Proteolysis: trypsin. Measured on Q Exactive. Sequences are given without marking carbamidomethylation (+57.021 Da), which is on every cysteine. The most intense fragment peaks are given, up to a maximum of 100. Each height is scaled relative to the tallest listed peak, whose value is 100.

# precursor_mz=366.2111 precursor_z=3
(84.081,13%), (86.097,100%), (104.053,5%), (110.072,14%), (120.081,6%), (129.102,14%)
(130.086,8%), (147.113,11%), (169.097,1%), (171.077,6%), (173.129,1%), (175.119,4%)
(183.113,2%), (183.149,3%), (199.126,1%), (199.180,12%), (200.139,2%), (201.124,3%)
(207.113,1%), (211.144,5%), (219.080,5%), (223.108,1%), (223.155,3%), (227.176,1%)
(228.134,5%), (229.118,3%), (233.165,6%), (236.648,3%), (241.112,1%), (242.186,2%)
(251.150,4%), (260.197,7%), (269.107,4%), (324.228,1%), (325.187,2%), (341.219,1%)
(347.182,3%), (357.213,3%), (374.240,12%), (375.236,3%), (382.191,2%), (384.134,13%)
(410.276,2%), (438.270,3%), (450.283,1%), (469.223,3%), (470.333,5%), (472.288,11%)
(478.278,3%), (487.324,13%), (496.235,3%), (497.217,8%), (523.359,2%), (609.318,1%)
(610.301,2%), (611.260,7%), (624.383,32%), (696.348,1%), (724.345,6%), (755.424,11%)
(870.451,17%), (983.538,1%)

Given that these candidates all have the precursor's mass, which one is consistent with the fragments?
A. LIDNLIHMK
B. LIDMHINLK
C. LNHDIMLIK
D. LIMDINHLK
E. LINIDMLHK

Answer B: LIDMHINLK. The number of matched b and y ions is 5 for A, 10 for B, 5 for C, 6 for D and 5 for E.

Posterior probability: 99%
Ions assigned: 84.081 -> imm(K-NH3), 86.097 -> imm(L/I), 104.053 -> imm(M), 110.072 -> imm(H), 129.102 -> y1-H2O, 130.086 -> y1-NH3, 147.113 -> y1, 199.180 -> a2, 200.139 -> internal-IN-CO, 201.124 -> internal-ID-CO, 223.155 -> internal-HI-CO, 227.176 -> b2, 228.134 -> internal-IN, 229.118 -> internal-ID, 241.112 -> internal-MH-CO, 242.186 -> y2-H2O, 251.150 -> internal-HI, 260.197 -> y2, 269.107 -> internal-MH, 341.219 -> internal-INL, 357.213 -> y3-NH3, 374.240 -> y3, 382.191 -> internal-MHI, 384.134 -> internal-DMH, 478.278 -> internal-HINL, 487.324 -> y4, 496.235 -> internal-MHIN, 497.217 -> internal-IDMH, 610.301 -> b5, 624.383 -> y5, 755.424 -> y6, 870.451 -> y7, 983.538 -> y8